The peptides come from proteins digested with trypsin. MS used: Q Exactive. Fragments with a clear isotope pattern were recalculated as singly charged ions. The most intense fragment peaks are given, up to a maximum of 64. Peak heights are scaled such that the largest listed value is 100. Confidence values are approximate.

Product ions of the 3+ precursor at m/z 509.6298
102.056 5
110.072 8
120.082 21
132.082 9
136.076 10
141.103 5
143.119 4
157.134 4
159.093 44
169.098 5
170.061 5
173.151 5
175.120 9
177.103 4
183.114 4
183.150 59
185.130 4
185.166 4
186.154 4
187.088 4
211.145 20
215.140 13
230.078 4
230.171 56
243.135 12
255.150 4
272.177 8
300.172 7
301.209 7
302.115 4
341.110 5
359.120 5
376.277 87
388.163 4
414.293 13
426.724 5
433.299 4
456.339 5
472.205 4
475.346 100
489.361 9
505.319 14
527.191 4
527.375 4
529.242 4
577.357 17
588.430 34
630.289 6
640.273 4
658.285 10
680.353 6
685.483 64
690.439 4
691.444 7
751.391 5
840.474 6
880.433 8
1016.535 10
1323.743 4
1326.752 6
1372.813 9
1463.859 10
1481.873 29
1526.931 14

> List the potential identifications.
LEGGDWLAPIVK(+229.16) (99%)

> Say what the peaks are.
immonium E 102.056
internal AP-CO 141.103
internal LA-CO 157.134
immonium W 159.093
internal AP 169.098
internal PI-CO 183.150
internal LA 185.130
internal PI 211.145
a2 215.140
internal GGD 230.078
cleaved tag 230.171
b2 243.135
internal WL-CO 272.177
internal WL 300.172
internal DW 302.115
internal EGGD 359.120
y1 376.277
b5 472.205
y2 475.346
y3 588.430
a6 630.289
b6-H2O 640.273
b6 658.285
y4 685.483

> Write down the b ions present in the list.
b2, b5 and b6.

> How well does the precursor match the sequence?
The deviation from the calculated m/z of 509.6308 is -2.1 ppm.

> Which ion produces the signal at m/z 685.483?
That peak, m/z 685.483, is y4: the last 4 residues (PIVK), charge 1+.

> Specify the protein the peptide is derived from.
3-methyl-2-oxobutanoate hydroxymethyltransferase (panB, Q0K762), residues 121 to 132.